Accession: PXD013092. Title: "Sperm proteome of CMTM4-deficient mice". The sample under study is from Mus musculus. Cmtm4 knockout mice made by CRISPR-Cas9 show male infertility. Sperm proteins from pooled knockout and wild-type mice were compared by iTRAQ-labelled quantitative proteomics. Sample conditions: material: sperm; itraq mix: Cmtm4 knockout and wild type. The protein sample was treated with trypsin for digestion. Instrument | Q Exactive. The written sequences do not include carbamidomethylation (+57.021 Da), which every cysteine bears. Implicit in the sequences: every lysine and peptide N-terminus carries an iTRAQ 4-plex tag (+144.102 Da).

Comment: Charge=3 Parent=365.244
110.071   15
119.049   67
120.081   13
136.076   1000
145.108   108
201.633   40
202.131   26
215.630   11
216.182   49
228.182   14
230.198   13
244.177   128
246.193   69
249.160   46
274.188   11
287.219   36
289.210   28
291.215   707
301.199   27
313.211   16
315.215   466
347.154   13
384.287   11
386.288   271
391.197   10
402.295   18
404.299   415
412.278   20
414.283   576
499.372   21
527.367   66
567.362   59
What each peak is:
291.215  y1 +K
404.299  y2 +L
567.362  y3 +Y
244.177  b1 +V
315.215  b2 +A
414.283  b3 +V
527.367  b4 +L
274.188  y1-17
216.182  a1
287.219  a2
386.288  a3
499.372  a4
136.076  imm(Y)
145.108  intact tag
Candidates:
1) VAVLYLK [very strong, 99%]
PTMs: only the fixed ones
Formula: C48[13C]6H92N10[15N]2O11
Calculated mass: 1092.7151 Da
From protein: Disintegrin and metalloproteinase domain-containing protein 28 (Adam28, Q9JLN6)
Protein positions: 69-75
Protein's organism: Mus musculus
Measured neutral mass: 1092.710 Da
Order taken from the database: none